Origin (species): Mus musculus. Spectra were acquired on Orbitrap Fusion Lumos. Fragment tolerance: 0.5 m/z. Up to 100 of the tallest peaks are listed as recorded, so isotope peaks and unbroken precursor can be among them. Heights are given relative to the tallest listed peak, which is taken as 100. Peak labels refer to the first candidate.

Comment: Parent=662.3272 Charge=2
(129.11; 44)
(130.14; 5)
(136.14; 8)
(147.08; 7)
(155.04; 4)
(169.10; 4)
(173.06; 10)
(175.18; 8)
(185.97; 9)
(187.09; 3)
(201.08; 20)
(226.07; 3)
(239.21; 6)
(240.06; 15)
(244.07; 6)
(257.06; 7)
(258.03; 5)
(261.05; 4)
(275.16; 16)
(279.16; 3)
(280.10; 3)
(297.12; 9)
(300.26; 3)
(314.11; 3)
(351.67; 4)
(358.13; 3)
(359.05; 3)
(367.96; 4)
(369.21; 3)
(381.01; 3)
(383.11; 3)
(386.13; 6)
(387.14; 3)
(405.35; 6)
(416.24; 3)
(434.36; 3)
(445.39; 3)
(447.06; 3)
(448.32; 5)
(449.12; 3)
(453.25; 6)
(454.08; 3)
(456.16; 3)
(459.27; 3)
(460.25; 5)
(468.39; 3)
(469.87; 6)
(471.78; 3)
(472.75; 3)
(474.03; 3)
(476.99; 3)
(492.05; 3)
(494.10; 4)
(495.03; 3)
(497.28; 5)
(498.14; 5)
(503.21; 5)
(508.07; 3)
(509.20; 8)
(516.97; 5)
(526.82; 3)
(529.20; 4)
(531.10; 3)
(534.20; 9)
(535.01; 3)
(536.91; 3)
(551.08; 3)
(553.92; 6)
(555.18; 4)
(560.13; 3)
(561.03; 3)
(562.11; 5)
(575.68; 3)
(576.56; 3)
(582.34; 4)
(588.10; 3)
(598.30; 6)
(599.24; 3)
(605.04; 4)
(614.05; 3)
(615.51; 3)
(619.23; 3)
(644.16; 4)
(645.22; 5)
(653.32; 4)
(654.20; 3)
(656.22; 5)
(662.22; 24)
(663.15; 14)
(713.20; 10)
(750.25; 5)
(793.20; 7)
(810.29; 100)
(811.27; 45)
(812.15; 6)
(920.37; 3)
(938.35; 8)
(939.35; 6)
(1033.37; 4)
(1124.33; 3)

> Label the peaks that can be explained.
175.18 is y1; 240.06 is b2-H2O; 244.07 is y2-H3PO4; 297.12 is b5-H2O++; 386.13 is b3; 456.16 is y3; 497.28 is b4-NH3; 534.20 is y8++; 713.20 is y5; 810.29 is y6; 811.27 is y6 isotope; 920.37 is y7-H2O; 938.35 is y7

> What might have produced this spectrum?
KEQKPK[+42.0106]SNS[+79.9663]R
Match confidence: very likely, 95%
Other candidates: KEQKPK[+42.0106]S[+79.9663]NSR (long shot, 5%)

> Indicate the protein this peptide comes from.
Transcription termination factor 2 (Ttf2, Q5NC05), residues 167 to 176.